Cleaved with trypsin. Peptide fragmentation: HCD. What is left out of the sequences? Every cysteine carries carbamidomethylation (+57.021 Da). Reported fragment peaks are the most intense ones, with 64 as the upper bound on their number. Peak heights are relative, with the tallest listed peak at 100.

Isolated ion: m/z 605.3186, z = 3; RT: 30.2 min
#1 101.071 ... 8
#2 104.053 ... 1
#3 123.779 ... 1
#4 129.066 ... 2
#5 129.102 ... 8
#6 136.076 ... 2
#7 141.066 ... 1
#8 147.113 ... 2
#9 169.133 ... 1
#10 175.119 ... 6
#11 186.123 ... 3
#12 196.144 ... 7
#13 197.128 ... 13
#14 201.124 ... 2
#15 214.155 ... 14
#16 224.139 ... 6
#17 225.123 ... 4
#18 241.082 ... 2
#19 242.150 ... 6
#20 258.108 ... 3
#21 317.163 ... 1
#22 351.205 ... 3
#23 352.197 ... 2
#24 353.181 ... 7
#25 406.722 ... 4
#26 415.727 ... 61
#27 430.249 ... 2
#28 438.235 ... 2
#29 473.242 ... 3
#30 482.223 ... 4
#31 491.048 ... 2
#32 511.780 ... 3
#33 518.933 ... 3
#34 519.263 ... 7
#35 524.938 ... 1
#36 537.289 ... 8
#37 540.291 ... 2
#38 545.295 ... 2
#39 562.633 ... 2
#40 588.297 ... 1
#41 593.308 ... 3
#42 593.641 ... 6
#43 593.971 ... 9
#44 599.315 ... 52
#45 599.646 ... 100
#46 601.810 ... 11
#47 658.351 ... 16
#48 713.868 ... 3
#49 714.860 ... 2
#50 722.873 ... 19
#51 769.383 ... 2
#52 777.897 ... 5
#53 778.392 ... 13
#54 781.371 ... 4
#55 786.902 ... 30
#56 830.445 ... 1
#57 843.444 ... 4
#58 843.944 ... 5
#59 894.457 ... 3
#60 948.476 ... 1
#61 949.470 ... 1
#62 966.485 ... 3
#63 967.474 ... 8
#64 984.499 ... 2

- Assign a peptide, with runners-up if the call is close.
  - QLQELEKDEREQLR: near certain

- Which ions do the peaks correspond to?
  101.07 is a1; 175.12 is y1; 214.16 is a2; 224.14 is b2-H2O; 225.12 is b2-NH3; 242.15 is b2; 258.11 is int. QE; 351.21 is y5++; 352.20 is b3-H2O; 353.18 is b3-NH3; 406.72 is y6-H2O++; 415.73 is y6++; 473.24 is y7++; 482.22 is b4-NH3; 524.94 is y12+++; 537.29 is y8++; 562.63 is y13+++; 599.32 is prec-H2O+++; 599.65 is prec-NH3+++; 601.81 is y9++; 658.35 is y10++; 713.87 is y11-H2O++; 722.87 is y11++; 777.90 is y12-H2O++; 778.39 is y12-NH3++; 786.90 is y12++; 830.45 is y6; 843.44 is y13++; 843.94 is y13++ iso1; 966.49 is b8-H2O; 967.47 is b8-NH3; 984.50 is b8
Another precursor seems to contribute: MGKIDIDYQK, charge 2, m/z 605.81; its peaks: 147.11 is y1; 317.16 is b3; 430.25 is b4; 438.24 is y3; 781.37 is y6; 894.46 is y7